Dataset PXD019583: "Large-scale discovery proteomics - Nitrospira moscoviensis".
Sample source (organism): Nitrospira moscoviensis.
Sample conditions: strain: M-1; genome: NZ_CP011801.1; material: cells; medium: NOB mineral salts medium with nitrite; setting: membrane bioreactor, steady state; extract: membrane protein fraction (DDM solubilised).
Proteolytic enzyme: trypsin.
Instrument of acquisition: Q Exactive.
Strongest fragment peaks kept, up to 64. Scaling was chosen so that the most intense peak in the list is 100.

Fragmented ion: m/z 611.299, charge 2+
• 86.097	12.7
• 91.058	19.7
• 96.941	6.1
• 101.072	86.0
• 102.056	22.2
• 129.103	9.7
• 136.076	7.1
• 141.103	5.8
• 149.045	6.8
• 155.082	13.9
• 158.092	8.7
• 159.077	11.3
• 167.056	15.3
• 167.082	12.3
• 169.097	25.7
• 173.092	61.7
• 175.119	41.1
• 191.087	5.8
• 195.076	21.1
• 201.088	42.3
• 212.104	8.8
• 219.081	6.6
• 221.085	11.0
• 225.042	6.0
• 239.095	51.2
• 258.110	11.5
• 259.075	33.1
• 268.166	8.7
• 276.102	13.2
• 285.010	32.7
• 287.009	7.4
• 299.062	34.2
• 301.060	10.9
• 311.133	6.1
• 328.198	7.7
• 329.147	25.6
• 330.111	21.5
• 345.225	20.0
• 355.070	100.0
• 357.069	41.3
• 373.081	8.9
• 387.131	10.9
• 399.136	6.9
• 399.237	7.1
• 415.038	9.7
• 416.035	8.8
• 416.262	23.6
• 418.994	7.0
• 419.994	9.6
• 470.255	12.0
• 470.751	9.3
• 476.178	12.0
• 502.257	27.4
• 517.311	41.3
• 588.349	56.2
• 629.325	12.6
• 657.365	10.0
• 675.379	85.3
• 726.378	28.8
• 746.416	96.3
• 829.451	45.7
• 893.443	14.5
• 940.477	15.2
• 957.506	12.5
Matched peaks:
| m/z | ion |
|---|---|
| 175.12 | y1 |
| 345.23 | y3 |
| 416.26 | y4 |
| 517.31 | y5 |
| 588.35 | y6 |
| 675.38 | y7 |
| 746.42 | y8 |
| 201.09 | b2 |
| 329.15 | b3 |
| 476.18 | b4 |
| 158.09 | y1-NH3 |
| 328.20 | y3-NH3 |
| 399.24 | y4-NH3 |
| 657.37 | y7-H2O |
| 829.45 | y9-CH4SO |
| 502.26 | y10-H2O²⁺ |
| 311.13 | b3-H2O |
| 173.09 | a2 |
| 159.08 | internal AS |
| 191.09 | internal M[Oxidation]A-CO |
| 219.08 | internal M[Oxidation]A |
| 258.11 | internal EQ |
| 276.10 | internal QM[Oxidation] |
| 86.10 | L/I immonium |
| 101.07 | Q immonium |
| 102.06 | E immonium |
Suggested sequence: AEQM[Oxidation]ASATAGLR
Chance of being right: 0.99
PTMs: oxidation on M4
Molecular formula: C48H84N16O19S
Theoretical neutral mass: 1220.5819 Da
Share of listed intensity explained: 54%
Bond coverage: 9 of 11
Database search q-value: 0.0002
Neutral mass: 1220.583 Da